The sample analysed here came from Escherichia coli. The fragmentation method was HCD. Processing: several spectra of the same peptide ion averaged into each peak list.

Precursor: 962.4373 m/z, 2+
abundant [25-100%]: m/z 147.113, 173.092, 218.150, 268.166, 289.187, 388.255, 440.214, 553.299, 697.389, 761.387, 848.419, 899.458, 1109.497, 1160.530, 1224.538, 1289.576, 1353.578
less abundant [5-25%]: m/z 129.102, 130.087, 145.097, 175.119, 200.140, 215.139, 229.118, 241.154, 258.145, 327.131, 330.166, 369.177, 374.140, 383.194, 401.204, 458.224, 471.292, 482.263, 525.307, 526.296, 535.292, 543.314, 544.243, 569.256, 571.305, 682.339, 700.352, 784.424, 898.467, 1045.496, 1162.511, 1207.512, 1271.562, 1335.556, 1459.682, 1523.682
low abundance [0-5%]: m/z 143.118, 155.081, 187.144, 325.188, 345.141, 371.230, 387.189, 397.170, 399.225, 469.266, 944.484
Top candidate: ATIDGLEN(+0.98)M(+15.99)NSPEM(+15.99)VAAK
Estimated probability: 0.85
Other contenders: ATIDGLENM(+15.99)N(+0.98)SPEM(+15.99)VAAK (confidence 0.15)
Modified residues: deamidation on N8, oxidation on M9 and oxidation on M14
Molecular formula: C78H130N20O32S2
Theoretical neutral mass: 1922.8601 Da
Share of listed intensity explained: 79%
Bonds covered: 13 of 17
Stretches of unproven order: A1-T2, I3-D4, M9-N10, P12-E13
Annotation (best match): y7 761.387, y3 289.187, y2 218.150, y8 848.419, b5-H2O 440.214, y1 147.113, y12 1353.578, b2 173.092, y4 388.255, b6-H2O 553.299, b3-H2O 268.166, y10 1109.497, y12-CH4SO 1289.576, y11-CH4SO 1160.530, y7-CH4SO 697.389, b5 458.224, y1-H2O 129.102, y5 535.292, y14 1523.682, y8-CH4SO 784.424, a6 543.314, b4 401.204, b7-H2O 682.339, y9-CH4SO 898.467, y12-H2O 1335.556, y10-CH4SO 1045.496, y1-NH3 130.087, int. TID 330.166, a2 145.097, int. PEM(+15.99) 374.140, y14-CH4SO 1459.682, b6 571.305, b7 700.352, int. ID 229.118, int. TI 215.139, y5-CH4SO 471.292, b4-H2O 383.194, int. PEM(+15.99)VA 544.243, y2-H2O 200.140, int. IDGL 399.225, int. TIDG 387.189, y4-NH3 371.230, b2-H2O 155.081, int. TI-CO 187.144